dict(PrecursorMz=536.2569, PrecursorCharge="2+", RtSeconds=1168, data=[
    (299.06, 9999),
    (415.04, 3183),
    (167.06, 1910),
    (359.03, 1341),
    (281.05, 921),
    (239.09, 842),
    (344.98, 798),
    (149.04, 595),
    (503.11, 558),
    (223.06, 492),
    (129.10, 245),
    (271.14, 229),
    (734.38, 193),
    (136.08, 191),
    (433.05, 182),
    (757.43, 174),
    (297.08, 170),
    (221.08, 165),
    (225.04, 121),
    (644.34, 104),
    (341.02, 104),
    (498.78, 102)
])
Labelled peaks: y8 = 734.38, immonium Y = 136.08
ID: SSYGASSVASR - 60%

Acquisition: Species sampled: Phaffia rhodozyma. Digestion: trypsin. Spectra were recorded on Q Exactive HF-X using HCD fragmentation.